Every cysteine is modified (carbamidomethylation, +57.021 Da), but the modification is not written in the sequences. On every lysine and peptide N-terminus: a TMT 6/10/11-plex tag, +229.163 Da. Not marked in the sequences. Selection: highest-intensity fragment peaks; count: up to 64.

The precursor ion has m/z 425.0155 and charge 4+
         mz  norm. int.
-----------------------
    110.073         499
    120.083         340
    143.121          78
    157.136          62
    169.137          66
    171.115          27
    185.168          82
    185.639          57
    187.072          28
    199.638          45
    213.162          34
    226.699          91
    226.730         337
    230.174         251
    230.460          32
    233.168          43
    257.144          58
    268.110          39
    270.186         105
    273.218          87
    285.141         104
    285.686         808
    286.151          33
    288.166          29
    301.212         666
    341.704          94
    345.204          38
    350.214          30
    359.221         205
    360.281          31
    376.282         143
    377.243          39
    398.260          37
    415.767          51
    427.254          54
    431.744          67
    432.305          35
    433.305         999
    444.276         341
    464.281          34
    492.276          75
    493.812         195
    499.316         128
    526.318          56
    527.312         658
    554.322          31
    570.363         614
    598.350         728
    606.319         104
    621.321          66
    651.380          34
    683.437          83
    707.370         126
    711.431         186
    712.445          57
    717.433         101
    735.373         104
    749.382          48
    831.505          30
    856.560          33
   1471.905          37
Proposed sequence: APEALVGLFHGK (99%)
Mods: only the fixed ones
Monoisotopic mass: 1696.0078 Da
Precursor error: +14.8 ppm
Share of listed intensity explained: 79%
Bonds covered: 10 of 11
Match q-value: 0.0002
Order not shown by the fragments: P2-E3
Ions assigned: imm(H) (110.073) | imm(F) (120.083) | int GL-CO (143.121) | int GL (171.115) | int LV-CO (185.168) | int LV (213.162) | whole tag (230.174) | int FH-CO (257.144) | int LVG (270.186) | a_1 (273.218) | int FH (285.141) | y_3 2+ (285.686) | b_1 (301.212) | y_4 2+ (359.221) | y_1 (376.282) | y_5 2+ (415.767) | y_2 (433.305) | y_6 2+ (444.276) | y_7 2+ (493.812) | a_3 (499.316) | b_3 (527.312) | y_3 (570.363) | b_4 (598.350) | a_5 (683.437) | b_5 (711.431) | b_5 13C (712.445) | y_4 (717.433)

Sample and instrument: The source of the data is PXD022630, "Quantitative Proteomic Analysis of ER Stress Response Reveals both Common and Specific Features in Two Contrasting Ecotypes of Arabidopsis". This one is from Arabidopsis thaliana. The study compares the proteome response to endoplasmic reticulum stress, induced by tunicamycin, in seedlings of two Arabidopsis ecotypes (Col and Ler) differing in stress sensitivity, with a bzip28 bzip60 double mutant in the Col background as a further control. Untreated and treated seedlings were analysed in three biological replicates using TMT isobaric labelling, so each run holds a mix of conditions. Experimental condition: material: whole seedlings. Protease for the digest: trypsin. Fragmentation by HCD; spectra measured on Q Exactive.